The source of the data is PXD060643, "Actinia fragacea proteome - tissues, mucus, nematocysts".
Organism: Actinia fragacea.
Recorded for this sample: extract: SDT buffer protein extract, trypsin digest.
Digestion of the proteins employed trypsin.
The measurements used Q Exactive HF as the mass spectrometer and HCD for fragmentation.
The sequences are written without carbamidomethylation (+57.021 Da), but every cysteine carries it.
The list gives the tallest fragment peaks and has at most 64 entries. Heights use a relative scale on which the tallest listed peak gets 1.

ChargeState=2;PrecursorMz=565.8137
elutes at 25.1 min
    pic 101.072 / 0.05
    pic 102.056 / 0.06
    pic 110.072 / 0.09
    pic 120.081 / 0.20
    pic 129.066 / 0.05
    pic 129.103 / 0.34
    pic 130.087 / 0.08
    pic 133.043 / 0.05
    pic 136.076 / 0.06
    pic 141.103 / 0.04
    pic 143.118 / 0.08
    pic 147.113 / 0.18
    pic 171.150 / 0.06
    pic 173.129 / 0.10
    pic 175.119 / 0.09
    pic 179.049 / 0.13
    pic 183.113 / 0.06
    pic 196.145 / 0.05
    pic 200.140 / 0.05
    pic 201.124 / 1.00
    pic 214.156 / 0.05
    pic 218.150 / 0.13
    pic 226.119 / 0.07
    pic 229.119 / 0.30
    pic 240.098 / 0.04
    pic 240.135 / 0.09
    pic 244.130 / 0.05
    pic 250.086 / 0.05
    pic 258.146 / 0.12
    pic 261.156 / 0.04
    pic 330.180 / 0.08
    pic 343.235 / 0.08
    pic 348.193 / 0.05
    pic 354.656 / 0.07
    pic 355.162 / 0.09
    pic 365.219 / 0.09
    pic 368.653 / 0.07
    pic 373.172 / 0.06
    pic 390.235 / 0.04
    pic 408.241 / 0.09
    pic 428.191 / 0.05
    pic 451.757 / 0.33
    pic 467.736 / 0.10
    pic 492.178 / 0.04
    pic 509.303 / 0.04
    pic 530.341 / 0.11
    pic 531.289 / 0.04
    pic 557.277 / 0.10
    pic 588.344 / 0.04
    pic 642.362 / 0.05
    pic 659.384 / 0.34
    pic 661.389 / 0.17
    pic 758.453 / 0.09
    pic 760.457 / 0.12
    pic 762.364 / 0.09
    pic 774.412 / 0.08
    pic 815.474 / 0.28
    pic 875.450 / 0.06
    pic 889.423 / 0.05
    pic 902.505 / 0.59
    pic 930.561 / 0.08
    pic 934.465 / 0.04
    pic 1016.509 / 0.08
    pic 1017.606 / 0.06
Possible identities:
  DLSGVENLRK 0.99
PTMs: none
Molecular formula: C47H83N15O17
Mass error: +3.3 ppm
Observed mass: 1129.613 Da
Residues the ladder does not order: D1-L2, N7-R9
Fragment ions:
201.124	a2+
902.505	y8+
659.384	y5+
129.103	y1-H2O+
451.757	y8++
229.119	b2+
815.474	y7+
147.113	y1+
258.146	int LSG
530.341	y4+
355.162	b4-H2O+
758.453	y6+
240.135	int LSG-H2O
408.241	y7++
130.087	y1-NH3+
226.119	int SGV-H2O
373.172	b4+
102.056	E immonium
244.130	int SGV
642.362	y5-NH3+